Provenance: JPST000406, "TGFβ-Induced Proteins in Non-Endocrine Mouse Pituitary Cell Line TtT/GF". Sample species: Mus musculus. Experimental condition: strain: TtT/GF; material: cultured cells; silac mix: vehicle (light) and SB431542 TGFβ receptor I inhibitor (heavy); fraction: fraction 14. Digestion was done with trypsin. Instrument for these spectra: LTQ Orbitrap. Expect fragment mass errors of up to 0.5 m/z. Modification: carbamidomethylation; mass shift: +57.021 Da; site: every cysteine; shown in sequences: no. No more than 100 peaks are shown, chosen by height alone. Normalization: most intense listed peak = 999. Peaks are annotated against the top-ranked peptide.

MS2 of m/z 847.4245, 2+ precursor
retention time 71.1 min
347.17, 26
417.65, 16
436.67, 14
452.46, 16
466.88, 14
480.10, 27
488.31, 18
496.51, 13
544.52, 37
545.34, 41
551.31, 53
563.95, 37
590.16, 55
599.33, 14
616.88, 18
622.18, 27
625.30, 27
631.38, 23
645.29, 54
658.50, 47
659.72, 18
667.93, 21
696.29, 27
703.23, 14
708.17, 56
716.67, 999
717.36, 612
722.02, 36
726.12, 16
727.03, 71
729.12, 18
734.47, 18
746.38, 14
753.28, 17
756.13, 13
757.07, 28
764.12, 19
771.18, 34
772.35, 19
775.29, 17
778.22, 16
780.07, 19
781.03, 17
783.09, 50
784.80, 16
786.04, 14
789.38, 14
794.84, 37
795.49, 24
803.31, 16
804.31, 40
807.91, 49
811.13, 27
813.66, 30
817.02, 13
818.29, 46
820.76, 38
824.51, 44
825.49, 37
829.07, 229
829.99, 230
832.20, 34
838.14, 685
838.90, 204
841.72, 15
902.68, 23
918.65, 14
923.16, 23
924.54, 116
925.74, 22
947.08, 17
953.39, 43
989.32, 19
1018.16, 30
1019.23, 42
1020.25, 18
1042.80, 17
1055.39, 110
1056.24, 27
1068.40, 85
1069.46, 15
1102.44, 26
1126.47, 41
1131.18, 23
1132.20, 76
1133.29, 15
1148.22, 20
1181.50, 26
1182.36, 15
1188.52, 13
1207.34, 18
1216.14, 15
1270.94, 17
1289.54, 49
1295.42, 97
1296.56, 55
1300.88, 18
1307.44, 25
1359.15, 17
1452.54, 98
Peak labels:
y5: 545.34
y6: 658.50
y7: 795.49
y8: 924.54
y9: 1055.39
y10: 1126.47
y10++: 563.95
y12: 1452.54
b11: 1307.44
b4-NH3: 551.31
b5-NH3: 622.18
b8-NH3: 1019.23
precursor-H2O++: 838.14
y8 M+1: 925.74
b8-NH3 M+1: 1020.25
y9 M+1: 1056.24
Best candidate: QLYYAMEHLGTSFK[+6.0201] [99%]
Elemental formula: C72[13C]6H114N18O22S
Calculated mass: 1692.8277 Da
Error: +4.0 ppm
Intensity explained: 24%
Cleavages seen: 8 of 13
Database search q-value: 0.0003
Source protein: Prolyl 3-hydroxylase 3 (P3h3, Q8CG70)
Location: 385-398
Organism: Mus musculus
Measured neutral mass: 1692.834 Da
Order not fixed by the main ion series: Q1-L2, G10-T11, S12-K14